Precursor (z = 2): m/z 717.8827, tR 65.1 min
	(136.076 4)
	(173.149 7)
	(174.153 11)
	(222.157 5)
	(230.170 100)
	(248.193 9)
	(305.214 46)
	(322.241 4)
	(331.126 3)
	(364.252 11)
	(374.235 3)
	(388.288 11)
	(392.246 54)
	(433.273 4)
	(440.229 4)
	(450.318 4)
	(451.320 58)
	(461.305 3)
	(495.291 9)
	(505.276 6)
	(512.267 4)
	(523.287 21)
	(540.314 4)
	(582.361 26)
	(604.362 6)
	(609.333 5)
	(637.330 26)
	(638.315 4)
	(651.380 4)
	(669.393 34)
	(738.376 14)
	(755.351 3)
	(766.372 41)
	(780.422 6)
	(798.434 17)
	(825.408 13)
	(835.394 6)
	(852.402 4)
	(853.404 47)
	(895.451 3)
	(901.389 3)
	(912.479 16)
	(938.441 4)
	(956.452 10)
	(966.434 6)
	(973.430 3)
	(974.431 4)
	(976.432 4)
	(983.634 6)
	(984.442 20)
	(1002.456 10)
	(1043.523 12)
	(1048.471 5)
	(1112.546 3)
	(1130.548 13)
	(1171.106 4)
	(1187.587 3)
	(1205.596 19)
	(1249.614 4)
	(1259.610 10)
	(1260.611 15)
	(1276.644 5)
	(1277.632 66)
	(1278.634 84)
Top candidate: (+304.21)-SMNESMK(+304.21)
Probability: 0.99
Not ruled out: none
Chemical formula: C47[13C]14H105N11[15N]4O19S2 | Monoisotopic mass: 1433.7504 Da | Matched intensity: 53% | Cleavages seen: 6 of 6 | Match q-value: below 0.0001 | Organism: Homo sapiens | Order taken from the database: none
Ions assigned: 305.21: tag ion, 331.13: int NES, 364.25: a1, 392.25: b1, 451.32: y1, 495.29: a2, 505.28: b2-H2O, 523.29: b2, 582.36: y2, 609.33: a3, 637.33: b3, 651.38: y3-H2O, 669.39: y3, 738.38: a4, 766.37: b4, 780.42: y4-H2O, 798.43: y4, 825.41: a5, 835.39: b5-H2O, 853.40: b5, 895.45: y5-NH3, 912.48: y5, 956.45: a6, 966.43: b6-H2O, 984.44: b6, 1043.52: y6

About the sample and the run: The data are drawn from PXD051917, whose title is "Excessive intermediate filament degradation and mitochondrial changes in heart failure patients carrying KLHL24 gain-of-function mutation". Sample species: Homo sapiens. enzyme=trypsin. These are HCD spectra acquired on Orbitrap Exploris 480.